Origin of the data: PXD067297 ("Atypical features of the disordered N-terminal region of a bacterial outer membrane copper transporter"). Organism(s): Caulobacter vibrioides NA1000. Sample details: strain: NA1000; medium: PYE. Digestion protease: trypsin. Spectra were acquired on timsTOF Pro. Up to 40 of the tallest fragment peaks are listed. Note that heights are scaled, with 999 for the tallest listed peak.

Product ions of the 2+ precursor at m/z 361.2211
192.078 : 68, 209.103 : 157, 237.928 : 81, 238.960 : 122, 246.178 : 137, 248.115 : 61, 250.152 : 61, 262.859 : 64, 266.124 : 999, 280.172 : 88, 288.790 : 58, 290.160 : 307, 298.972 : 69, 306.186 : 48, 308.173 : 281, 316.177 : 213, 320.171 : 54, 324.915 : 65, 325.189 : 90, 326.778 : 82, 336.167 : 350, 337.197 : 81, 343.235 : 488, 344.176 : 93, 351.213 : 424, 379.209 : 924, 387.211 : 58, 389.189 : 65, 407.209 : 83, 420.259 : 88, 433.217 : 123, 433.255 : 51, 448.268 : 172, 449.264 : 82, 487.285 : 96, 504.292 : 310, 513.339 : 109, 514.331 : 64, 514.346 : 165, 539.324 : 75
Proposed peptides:
- AHGLPVK	likely
Precursor neutral mass: 720.428 Da
Interpreted peaks: {"b2": 209.103, "y2": 246.178, "b3-H2O": 248.115, "b3": 266.124, "HGL internal": 308.173, "y3": 343.235, "a4": 351.213, "b4": 379.209, "y5": 513.339}